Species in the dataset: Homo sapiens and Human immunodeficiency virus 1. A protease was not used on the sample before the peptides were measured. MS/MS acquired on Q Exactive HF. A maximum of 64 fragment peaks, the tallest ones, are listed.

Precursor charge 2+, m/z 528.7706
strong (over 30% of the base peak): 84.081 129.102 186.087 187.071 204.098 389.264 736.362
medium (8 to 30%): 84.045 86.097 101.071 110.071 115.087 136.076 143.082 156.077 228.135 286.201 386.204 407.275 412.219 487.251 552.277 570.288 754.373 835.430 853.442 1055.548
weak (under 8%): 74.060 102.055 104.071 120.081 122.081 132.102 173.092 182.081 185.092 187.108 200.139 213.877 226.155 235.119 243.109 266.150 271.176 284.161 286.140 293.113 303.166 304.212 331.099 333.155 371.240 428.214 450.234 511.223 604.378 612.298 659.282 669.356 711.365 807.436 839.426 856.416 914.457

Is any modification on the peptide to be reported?
No.

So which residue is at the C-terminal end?
G (glycine).

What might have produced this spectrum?
1) AAKDPSPSVQG (confidence 99%)

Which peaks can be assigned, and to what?
Q-NH3 immonium 84.045, K-NH3 immonium 84.081, Q immonium 101.071, a2 115.087, b2 143.082, y2-H2O 186.087, y2-NH3 187.071, y2 204.098, int. PSV-H2O 266.150, b3 271.176, int. PSV 284.161, y3-NH3 286.140, y3 303.166, b4 386.204, int. AKDP 412.219, int. KDPS 428.214, y5 487.251, b6-H2O 552.277, b6 570.288, b8-H2O 736.362, b8 754.373, b9-H2O 835.430, b9 853.442, y9 914.457

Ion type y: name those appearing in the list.
y2, y3, y5 and y9.